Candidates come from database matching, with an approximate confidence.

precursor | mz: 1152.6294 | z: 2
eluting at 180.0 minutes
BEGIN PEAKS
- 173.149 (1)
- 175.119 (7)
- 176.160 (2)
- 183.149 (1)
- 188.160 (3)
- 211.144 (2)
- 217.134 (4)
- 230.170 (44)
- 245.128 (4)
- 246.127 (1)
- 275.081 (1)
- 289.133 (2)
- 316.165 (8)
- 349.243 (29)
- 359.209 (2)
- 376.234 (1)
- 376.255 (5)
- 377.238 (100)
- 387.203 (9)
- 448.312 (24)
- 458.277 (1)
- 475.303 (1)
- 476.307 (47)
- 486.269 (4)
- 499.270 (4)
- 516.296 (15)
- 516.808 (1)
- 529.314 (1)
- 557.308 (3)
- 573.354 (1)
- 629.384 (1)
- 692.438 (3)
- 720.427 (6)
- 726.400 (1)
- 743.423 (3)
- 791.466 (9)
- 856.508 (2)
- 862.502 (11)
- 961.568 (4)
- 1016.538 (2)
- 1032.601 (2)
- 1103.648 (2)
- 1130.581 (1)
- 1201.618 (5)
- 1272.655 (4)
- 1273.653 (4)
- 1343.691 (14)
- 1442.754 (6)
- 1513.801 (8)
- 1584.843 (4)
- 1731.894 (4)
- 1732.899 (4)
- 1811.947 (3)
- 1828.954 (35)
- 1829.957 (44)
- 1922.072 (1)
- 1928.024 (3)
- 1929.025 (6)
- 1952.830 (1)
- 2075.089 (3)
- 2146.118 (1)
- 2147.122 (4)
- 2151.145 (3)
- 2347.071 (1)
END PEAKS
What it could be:
  (tmt)-FVPFAAVAAANC(cam)INIPLMR (confidence 0.99)
Modifications: a TMT 6/10/11-plex tag on the N-terminus and carbamidomethylation on C12
Elemental formula: C103[13C]4H171N26[15N]O25S2
Precursor error: -1.9 ppm
Explained intensity: 93%
Bond coverage: 16 of 18
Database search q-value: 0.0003
Neutral mass: 2303.244 Da
Order taken from the database: P16-M18
What each peak is:
BEGIN PEAKS
- 173.149 (1) (?)
- 175.119 (7) (y1)
- 176.160 (2) (?)
- 183.149 (1) (internal IP-CO)
- 188.160 (3) (?)
- 211.144 (2) (internal IP)
- 217.134 (4) (internal PF-CO)
- 230.170 (44) (cleaved tag)
- 245.128 (4) (internal PF)
- 246.127 (1) (?)
- 275.081 (1) (internal NC(cam))
- 289.133 (2) (y2-NH3)
- 316.165 (8) (internal PFA)
- 349.243 (29) (a1)
- 359.209 (2) (?)
- 376.234 (1) (?)
- 376.255 (5) (?)
- 377.238 (100) (b1)
- 387.203 (9) (internal PFAA)
- 448.312 (24) (a2)
- 458.277 (1) (?)
- 475.303 (1) (?)
- 476.307 (47) (b2)
- 486.269 (4) (internal PFAAV)
- 499.270 (4) (y4-NH3)
- 516.296 (15) (y4)
- 516.808 (1) (?)
- 529.314 (1) (?)
- 557.308 (3) (internal PFAAVA)
- 573.354 (1) (b3)
- 629.384 (1) (y5)
- 692.438 (3) (a4)
- 720.427 (6) (b4)
- 726.400 (1) (y6-NH3)
- 743.423 (3) (y6)
- 791.466 (9) (b5)
- 856.508 (2) (y7)
- 862.502 (11) (b6)
- 961.568 (4) (b7)
- 1016.538 (2) (y8)
- 1032.601 (2) (b8)
- 1103.648 (2) (b9)
- 1130.581 (1) (y9)
- 1201.618 (5) (y10)
- 1272.655 (4) (y11)
- 1273.653 (4) (y11 iso1)
- 1343.691 (14) (y12)
- 1442.754 (6) (y13)
- 1513.801 (8) (y14)
- 1584.843 (4) (y15)
- 1731.894 (4) (y16)
- 1732.899 (4) (y16 iso1)
- 1811.947 (3) (?)
- 1828.954 (35) (y17)
- 1829.957 (44) (y17 iso1)
- 1922.072 (1) (?)
- 1928.024 (3) (y18)
- 1929.025 (6) (y18 iso1)
- 1952.830 (1) (?)
- 2075.089 (3) (?)
- 2146.118 (1) (?)
- 2147.122 (4) (?)
- 2151.145 (3) (?)
- 2347.071 (1) (?)
END PEAKS

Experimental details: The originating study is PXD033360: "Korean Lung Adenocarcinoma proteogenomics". Organism of origin: Homo sapiens. Sample conditions: material: lung tissue; clinical group: never-smoker lung adenocarcinoma without EGFR or ALK alteration; extract: tryptic peptides, high-pH reversed-phase fraction, global proteome; fraction: 11. Digestion enzyme: trypsin. MS instrument: Q Exactive | fragmentation: HCD.